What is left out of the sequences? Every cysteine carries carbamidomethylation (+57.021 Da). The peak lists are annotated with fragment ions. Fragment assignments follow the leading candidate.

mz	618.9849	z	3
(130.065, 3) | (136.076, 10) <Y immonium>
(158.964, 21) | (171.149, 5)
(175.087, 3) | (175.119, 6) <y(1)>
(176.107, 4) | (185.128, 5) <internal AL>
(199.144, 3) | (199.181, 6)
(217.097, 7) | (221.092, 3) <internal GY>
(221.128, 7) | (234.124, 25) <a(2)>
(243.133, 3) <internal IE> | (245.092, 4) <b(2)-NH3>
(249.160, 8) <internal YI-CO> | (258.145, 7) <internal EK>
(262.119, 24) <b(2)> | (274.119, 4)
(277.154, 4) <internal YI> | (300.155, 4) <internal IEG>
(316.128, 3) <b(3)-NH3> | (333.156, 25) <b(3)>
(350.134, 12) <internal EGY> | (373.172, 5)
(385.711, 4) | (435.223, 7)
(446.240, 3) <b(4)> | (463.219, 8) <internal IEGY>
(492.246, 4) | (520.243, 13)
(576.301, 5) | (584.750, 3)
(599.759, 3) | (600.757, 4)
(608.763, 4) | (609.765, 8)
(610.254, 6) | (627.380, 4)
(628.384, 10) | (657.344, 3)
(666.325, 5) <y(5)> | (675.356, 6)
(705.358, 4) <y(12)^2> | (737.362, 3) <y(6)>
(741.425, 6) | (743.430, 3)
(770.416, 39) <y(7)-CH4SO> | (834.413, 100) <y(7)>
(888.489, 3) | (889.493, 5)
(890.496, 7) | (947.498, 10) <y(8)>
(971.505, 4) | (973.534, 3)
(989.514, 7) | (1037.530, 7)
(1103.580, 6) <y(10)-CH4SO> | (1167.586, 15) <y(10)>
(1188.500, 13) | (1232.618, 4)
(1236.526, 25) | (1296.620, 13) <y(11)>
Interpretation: NFALIEGYIPASM[Oxidation]EKR (high)
Formula: C83H131N21O25S
Calculated mass: 1853.9346 Da
Cleavages seen: 10 of 15
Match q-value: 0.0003
Protein's organism: Candidatus Nitrosocaldus
Observed mass: 1853.933 Da
Order not shown by the fragments: N1-F2, G7-Y8, S12-K15

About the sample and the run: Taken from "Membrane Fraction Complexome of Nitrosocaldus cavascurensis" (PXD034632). Sample origin: Candidatus Nitrosocaldus cavascurensis. The sample: material: cell membrane fraction; medium: freshwater medium with 1 mM ammonium chloride and 1 mM pyruvate; setting: bioreactor batch culture at 68 °C, pH 7.0; extract: n-dodecyl-beta-D-maltoside solubilized membrane proteins, blue-native PAGE gel bands. Cleavage enzyme: trypsin. MS instrument: Q Exactive HF. These are deconvoluted peaks, so an ion of higher charge, the precursor included, can appear at its 1+ m/z.